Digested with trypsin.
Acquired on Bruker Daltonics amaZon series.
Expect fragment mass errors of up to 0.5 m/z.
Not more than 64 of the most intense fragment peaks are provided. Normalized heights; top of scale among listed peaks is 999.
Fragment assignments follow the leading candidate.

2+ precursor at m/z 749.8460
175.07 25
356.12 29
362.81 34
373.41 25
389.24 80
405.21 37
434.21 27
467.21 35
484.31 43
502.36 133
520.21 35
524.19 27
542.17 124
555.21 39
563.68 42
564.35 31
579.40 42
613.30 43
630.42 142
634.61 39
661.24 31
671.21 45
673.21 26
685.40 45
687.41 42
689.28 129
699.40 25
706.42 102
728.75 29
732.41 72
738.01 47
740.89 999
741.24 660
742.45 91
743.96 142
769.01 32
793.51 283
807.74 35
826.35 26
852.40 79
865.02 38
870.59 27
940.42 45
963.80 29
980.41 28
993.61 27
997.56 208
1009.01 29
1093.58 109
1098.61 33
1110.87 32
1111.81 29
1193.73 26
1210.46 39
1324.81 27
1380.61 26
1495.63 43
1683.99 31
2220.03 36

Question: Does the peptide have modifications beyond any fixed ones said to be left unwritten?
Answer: No, nothing to report.

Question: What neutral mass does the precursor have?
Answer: From (m/z − 1.00728) × 2 we get 1497.677 Da.

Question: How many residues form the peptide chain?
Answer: Peptide length = 12 residues.

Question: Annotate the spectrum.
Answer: y1 +R at 175.07, y3 +VD at 389.24, y4 +I at 502.36, y5 +Q at 630.42, y6 +Y at 793.51, y7 +F at 940.42, y8 +G at 997.56, b6 at 706.42, b11 at 1324.81, y5-NH3 at 613.30, b3-NH3 at 356.12, b5-NH3 at 542.17, b6-NH3 at 689.28, b7-NH3 at 852.40, b8-NH3 at 980.41, b9-NH3 at 1093.58, p-H2O++ at 740.89

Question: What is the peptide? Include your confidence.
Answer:
- QDEEGFYQIVDR: very high, 99%